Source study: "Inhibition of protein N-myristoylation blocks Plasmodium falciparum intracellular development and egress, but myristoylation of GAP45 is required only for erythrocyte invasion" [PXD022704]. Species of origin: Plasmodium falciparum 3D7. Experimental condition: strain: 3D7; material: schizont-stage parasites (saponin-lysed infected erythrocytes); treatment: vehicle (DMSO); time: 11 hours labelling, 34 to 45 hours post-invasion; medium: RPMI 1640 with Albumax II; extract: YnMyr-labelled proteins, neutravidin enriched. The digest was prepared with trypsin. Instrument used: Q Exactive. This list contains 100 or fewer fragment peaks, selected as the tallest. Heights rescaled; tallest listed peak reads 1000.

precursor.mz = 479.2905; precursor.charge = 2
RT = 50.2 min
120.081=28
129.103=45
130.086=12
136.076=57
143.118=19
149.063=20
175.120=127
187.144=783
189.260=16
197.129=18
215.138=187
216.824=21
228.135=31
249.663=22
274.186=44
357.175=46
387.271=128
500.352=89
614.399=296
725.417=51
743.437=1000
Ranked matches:
1. TLENILVR | 0.99
Modified residues: none
Chemical formula: C42H76N12O13
Calculated monoisotopic mass: 956.5655 Da
Precursor error: +1.0 ppm
Share of listed intensity explained: 92%
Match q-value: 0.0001
Taxon: Plasmodium falciparum
Stretches of unproven order: T1-L2
Peak labels: y1 (175.120), a2 (187.144), b2-H2O (197.129), b2 (215.138), int. NI (228.135), y2 (274.186), int. LEN (357.175), y3 (387.271), y4 (500.352), y5 (614.399), y6-H2O (725.417), y6 (743.437)